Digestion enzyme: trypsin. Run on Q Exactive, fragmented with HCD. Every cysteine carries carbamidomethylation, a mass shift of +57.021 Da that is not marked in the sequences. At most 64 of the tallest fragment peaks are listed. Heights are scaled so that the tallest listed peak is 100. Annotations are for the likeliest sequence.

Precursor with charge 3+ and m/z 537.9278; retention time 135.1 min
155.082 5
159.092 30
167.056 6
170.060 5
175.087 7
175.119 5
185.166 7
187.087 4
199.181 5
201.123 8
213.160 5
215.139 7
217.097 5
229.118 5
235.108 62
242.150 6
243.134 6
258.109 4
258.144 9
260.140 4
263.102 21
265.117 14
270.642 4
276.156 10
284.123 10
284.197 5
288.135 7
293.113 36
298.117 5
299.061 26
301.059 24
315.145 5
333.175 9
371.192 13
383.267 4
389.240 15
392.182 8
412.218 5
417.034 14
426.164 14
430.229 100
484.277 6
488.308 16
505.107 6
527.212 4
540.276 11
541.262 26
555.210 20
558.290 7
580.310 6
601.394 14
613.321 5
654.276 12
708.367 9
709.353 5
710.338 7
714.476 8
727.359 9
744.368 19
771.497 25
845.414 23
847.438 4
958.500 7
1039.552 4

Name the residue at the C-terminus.
Lysine, symbol K.

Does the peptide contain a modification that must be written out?
No, there is none to report.

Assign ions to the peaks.
276.16 is y(2); 333.18 is y(3); 430.23 is y(4); 558.29 is y(5); 744.37 is y(6); 845.41 is y(7); 958.50 is y(8); 263.10 is b(2); 426.16 is b(3); 555.21 is b(4); 654.28 is b(5); 258.14 is y(2)-H2O; 412.22 is y(4)-H2O; 540.28 is y(5)-H2O; 541.26 is y(5)-NH3; 270.64 is y(5)-H2O++; 1039.55 is y(9)-H2O; 235.11 is a(2); 527.21 is a(4); 155.08 is int(PG); 185.17 is int(VL-CO); 201.12 is int(EV-CO); 213.16 is int(VL); 215.14 is int(LT); 229.12 is int(EV); 260.14 is int(TW-CO); 265.12 is int(YE-CO); 284.12 is int(PGE); 288.14 is int(TW); 293.11 is int(YE); 315.15 is int(WQ); 392.18 is int(YEV); 159.09 is imm. W

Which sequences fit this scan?
  DFYEVLTWQPGEK: 0.99
Likely interfering peptide: IQEIENLGLIVLEK, 3+, precursor 537.65. Ions: 242.15 is b(2); 371.19 is b(3); 389.24 is y(3); 484.28 is b(4); 488.31 is y(4); 601.39 is y(5); 613.32 is b(5); 714.48 is y(6); 727.36 is b(6); 771.50 is y(7)